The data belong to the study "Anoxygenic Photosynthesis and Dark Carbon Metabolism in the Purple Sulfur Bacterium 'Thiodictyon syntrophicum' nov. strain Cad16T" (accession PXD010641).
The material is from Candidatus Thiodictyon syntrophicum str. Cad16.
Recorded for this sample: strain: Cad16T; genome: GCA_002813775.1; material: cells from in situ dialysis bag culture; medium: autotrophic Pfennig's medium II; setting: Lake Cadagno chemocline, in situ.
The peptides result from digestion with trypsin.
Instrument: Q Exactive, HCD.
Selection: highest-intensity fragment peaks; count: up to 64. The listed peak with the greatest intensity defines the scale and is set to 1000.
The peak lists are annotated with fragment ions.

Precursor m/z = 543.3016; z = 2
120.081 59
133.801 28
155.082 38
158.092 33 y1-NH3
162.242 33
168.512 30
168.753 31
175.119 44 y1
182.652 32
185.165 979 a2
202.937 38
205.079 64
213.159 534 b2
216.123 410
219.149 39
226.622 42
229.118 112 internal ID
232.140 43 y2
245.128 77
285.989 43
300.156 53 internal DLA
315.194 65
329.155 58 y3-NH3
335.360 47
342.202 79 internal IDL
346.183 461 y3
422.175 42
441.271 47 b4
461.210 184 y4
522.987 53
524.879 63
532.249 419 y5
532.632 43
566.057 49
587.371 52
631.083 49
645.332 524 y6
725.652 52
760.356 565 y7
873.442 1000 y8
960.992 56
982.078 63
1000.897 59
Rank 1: LVIDLADNGR
How sure: confident, 99%
Modified residues: none
Formula: C46H80N14O16
Mass error: +0.9 ppm
Share of listed intensity explained: 76%
Cleavages seen: 8 of 9
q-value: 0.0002
From protein: Malate synthase G (glcB, A0A2K8U9G9)
Taxon: Candidatus Thiodictyon
Precursor neutral mass: 1084.589 Da
Residues the ladder does not order: L1-V2